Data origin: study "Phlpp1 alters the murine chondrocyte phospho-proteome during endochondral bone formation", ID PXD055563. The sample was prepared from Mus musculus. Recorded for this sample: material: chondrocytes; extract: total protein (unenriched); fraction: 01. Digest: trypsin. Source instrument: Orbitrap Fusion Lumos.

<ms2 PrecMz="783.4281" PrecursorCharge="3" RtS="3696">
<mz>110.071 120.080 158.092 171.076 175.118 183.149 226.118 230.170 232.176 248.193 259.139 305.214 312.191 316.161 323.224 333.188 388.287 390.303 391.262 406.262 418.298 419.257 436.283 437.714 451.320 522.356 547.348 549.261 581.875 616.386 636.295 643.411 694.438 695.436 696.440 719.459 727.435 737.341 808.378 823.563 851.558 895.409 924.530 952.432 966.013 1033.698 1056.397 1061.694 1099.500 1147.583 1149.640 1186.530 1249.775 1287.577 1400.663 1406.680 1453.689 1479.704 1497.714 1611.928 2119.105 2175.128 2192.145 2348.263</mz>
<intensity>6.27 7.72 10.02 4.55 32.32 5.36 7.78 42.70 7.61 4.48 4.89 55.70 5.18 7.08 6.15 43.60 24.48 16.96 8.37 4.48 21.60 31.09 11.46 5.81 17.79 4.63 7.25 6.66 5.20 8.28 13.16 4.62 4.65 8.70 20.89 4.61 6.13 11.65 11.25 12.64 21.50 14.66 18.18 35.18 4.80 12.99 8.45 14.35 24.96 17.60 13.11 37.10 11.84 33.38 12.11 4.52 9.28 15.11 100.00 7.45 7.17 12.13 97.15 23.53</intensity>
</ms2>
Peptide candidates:
1. [+304.2071]-NK[+304.2071]PLTSFGSATSSEGTR (near certain, 99%)
Calculated monoisotopic mass: 2347.2629 Da | Mass error: -0.2 ppm | Bonds covered: 14 of 16 | Taxon: Mus musculus | Observed mass: 2347.262 Da
Labelled peaks: 120.080 (Imm-F); 158.092 (y1-NH3); 175.118 (y1); 259.139 (y2-NH3); 305.214 (intact tag); 312.191 (int(PLT)); 316.161 (y3-NH3); 333.188 (y3); 391.262 (a1); 419.257 (b1); 549.261 (y5); 581.875 (b5^2+); 616.386 (b6-H2O^2+); 636.295 (y6); 727.435 (b8^2+); 737.341 (y7); 808.378 (y8); 823.563 (a2); 851.558 (b2); 895.409 (y9); 952.432 (y10); 1033.698 (a4); 1061.694 (b4); 1099.500 (y11); 1186.530 (y12); 1249.775 (b6); 1287.577 (y13); 1400.663 (y14); 1479.704 (y15-H2O); 1497.714 (y15); 1611.928 (b10); 2348.263 (parent)